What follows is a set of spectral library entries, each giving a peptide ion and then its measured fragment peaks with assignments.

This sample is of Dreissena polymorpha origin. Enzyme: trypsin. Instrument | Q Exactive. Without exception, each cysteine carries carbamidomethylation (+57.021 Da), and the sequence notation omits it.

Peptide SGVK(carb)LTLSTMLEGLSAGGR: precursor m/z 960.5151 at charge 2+
peak 136.08 / 11
peak 175.12 / 14 y1
peak 187.07 / 8 internal-EG
peak 199.18 / 14
peak 227.18 / 10
peak 244.13 / 20 b3
peak 261.16 / 11
peak 289.16 / 8 y3
peak 302.10 / 17
peak 343.21 / 14
peak 360.20 / 8 y4
peak 390.24 / 11
peak 398.20 / 15 b4-NH3
peak 415.23 / 21 b4
peak 441.12 / 10
peak 447.23 / 20 y5
peak 458.24 / 9
peak 459.13 / 17
peak 483.30 / 13
peak 511.29 / 15 b5-NH3
peak 530.21 / 8
peak 558.20 / 23
peak 594.33 / 13
peak 617.34 / 43 y7
peak 629.24 / 22
peak 630.28 / 13
peak 700.28 / 13
peak 701.32 / 12
peak 746.38 / 23 y8
peak 859.47 / 26 y9
peak 905.41 / 23
peak 976.45 / 19
peak 990.50 / 29 y10
peak 1091.55 / 42 y11
peak 1142.56 / 10
peak 1178.58 / 99 y12
peak 1291.67 / 62 y13
peak 1392.71 / 100 y14
peak 1505.80 / 53 y15
peak 1507.78 / 14
Reliability: 90%

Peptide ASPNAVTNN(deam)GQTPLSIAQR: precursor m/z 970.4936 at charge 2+
peak 138.05 / 9
peak 175.12 / 20 y1
peak 212.10 / 37 internal-PN
peak 283.14 / 61 internal-PNA
peak 300.17 / 7
peak 337.19 / 9
peak 354.22 / 13
peak 370.17 / 10 b4
peak 374.22 / 31 y3
peak 382.21 / 23 internal-PNAV
peak 423.20 / 4 b5-H2O
peak 424.18 / 4 b5-NH3
peak 441.21 / 21 b5
peak 487.30 / 4 y4
peak 522.27 / 9 b6-H2O
peak 523.25 / 4 b6-NH3
peak 540.28 / 11 b6
peak 567.28 / 4
peak 574.33 / 18 y5
peak 696.32 / 7
peak 784.47 / 58 y7
peak 809.41 / 7
peak 885.52 / 20 y8
peak 891.45 / 10 y17^2
peak 956.47 / 10
peak 1013.57 / 8 y9
peak 1057.52 / 8
peak 1070.60 / 76 y10
peak 1168.60 / 8 y11-NH3
peak 1185.62 / 49 y11
peak 1242.59 / 8
peak 1299.67 / 39 y12
peak 1349.62 / 8
peak 1356.67 / 7
peak 1383.68 / 14 y13-NH3
peak 1400.71 / 100 y13
peak 1455.73 / 17
peak 1499.79 / 21 y14
peak 1570.81 / 9 y15
peak 1571.84 / 4
Reliability: 99%